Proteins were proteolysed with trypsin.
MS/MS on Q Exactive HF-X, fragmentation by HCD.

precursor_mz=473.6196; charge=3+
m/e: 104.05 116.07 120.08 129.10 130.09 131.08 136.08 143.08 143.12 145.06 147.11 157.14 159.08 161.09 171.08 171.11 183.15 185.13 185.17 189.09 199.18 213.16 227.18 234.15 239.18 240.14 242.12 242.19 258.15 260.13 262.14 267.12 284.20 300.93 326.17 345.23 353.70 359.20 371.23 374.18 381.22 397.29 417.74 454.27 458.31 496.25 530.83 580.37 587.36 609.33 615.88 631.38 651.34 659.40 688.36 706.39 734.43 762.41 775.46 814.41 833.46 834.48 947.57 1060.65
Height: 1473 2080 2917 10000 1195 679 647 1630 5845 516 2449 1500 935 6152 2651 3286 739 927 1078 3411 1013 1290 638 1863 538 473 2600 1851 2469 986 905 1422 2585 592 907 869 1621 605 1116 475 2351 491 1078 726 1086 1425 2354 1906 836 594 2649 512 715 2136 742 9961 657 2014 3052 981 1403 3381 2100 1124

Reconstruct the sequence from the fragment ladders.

The precursor is at m/z 473.6196, its charge is 3+, and its neutral mass is 1417.837 Da.

For the y series, read from the C-terminus and start from water plus a proton (19.018):
y1 147.11: +128.09 = K
y2 234.15: +87.04 = S
y3 381.22: +147.07 = F
y4 496.25: +115.03 = D
y5 609.33: +113.08 = L/I
y6 706.39: +97.06 = P
y7 834.48: +128.09 = K
y8 947.57: +113.09 = L/I
y9 1060.65: +113.08 = L/I
What is left from the last y ion to MH+: 358.19 = an unassigned stretch

In the b series, reading runs from the N-terminus and begins at a proton (1.007):
b2 189.09: +188.08 = a gap, perhaps S + T
b3 260.13: +71.04 = A
b4 359.20: +99.07 = V

Together the steps give <188.08>AVLLKPLDFSK, with each open stretch written as its mass. L = Leu or Ile.

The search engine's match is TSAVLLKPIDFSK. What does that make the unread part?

TS weighs 188.080, for the gap of 188.08.
Whole peptide: calculated 1417.818 Da, measured 1417.837.

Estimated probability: 0.99
Identified fragments: 147.11: y1, 234.15: y2, 381.22: y3, 496.25: y4, 609.33: y5, 706.39: y6, 353.70: y6(2+), 834.48: y7, 417.74: y7(2+), 947.57: y8, 1060.65: y9, 530.83: y9(2+), 580.37: y10(2+), 615.88: y11(2+), 659.40: y12(2+), 189.09: b2, 260.13: b3, 359.20: b4, 129.10: y1-18, 130.09: y1-17, 171.08: b2-18, 242.12: b3-18, 454.27: b5-18, 161.09: a2, 131.08: SA-28 internal, 143.12: AV-28 internal, 159.08: SA internal, 171.11: AV internal, 185.17: VL-28 internal, 199.18: LL-28 internal, 213.16: VL internal, 227.18: LL internal, 240.14: SAV-18 internal, 242.19: LK internal, 258.15: SAV internal, 284.20: AVL internal, 326.17: PID internal, 371.23: SAVL internal, 397.29: AVLL internal, 120.08: immonium F